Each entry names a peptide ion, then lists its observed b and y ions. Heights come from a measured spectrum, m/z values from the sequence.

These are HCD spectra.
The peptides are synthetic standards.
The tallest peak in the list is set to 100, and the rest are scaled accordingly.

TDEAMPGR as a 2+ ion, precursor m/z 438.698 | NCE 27
```
175.119  5 <y1>
217.082  78 <b2>
230.620  2 <y4 2+>
232.140  3 <y2>
329.193  92 <y3>
330.660  1 <y6 2+>
346.124  22 <b3>
388.174  1 <y7 2+>
417.162  19 <b4>
460.234  56 <y4>
531.271  86 <y5>
548.202  2 <b5>
660.313  100 <y6>
775.340  23 <y7>
```

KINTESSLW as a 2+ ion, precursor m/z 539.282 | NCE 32
```
205.097  100 <y1>
318.181  12 <y2>
356.229  4 <b3>
457.277  3 <b4>
586.320  6 <b5>
673.352  6 <b6>
760.384  34 <b7>
873.468  40 <b8>
```

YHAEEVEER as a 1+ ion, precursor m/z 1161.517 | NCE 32
```
175.119  61 <y1>
301.130  24 <b2>
304.162  100 <y2>
372.167  18 <b3>
433.204  8 <y3>
501.209  20 <b4>
532.273  60 <y4>
630.252  45 <b5>
661.315  65 <y5>
729.320  56 <b6>
790.358  6 <y6>
858.363  41 <b7>
861.395  15 <y7>
987.405  83 <b8>
998.454  8 <y8>
```

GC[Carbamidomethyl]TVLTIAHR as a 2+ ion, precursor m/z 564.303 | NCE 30
```
175.119  16 <y1>
218.059  22 <b2>
312.178  11 <y2>
319.107  24 <b3>
355.719  5 <y6 2+>
383.215  22 <y3>
405.253  4 <y7 2+>
418.175  8 <b4>
455.777  9 <y8 2+>
496.299  22 <y4>
531.260  2 <b5>
535.792  3 <y9 2+>
597.347  76 <y5>
632.307  1 <b6>
710.431  100 <y6>
809.499  36 <y7>
910.547  43 <y8>
```